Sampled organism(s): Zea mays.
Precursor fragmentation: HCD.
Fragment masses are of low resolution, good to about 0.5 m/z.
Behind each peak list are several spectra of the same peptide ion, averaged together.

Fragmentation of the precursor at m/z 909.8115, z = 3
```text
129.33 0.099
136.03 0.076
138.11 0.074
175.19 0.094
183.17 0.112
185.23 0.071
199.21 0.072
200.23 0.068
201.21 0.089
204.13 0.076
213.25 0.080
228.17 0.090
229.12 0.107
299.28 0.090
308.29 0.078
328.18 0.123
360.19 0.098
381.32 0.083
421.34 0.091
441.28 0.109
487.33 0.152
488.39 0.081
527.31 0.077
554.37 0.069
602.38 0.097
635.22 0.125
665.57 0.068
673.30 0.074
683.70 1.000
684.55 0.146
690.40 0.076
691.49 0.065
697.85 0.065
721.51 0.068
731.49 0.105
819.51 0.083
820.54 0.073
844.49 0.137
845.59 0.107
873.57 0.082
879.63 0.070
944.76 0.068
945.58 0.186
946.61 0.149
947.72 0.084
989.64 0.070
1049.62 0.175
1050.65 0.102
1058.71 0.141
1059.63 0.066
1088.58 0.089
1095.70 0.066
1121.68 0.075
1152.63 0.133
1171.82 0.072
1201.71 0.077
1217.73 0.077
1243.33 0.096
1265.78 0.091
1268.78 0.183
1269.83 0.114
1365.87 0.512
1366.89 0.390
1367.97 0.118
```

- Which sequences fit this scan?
  QAVVEYSTENLQPPILTIEDAIQR 0.99

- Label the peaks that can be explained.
  175.19 y1+, 487.33 y4+, 602.38 y5+, 731.49 y6+, 844.49 y7+, 945.58 y8+, 1058.71 y9+, 1171.82 y10+, 1268.78 y11+, 635.22 y11++, 1365.87 y12+, 683.70 y12++, 299.28 b3+, 527.31 b5+, 690.40 b6+, 183.17 b2-NH3+, 381.32 b4-NH3+, 1217.73 b11-NH3+, 721.51 b13-H2O++, 136.03 Y immonium, 1059.63 y9+ iso1, 1269.83 y11+ iso1, 1366.89 y12+ iso1

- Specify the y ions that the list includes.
  y1, y4, y5, y6, y7, y8, y9, y10, y11 and y12.

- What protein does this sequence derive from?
  Indole-3-acetaldehyde oxidase (AO1, O23887), residues 699 to 722.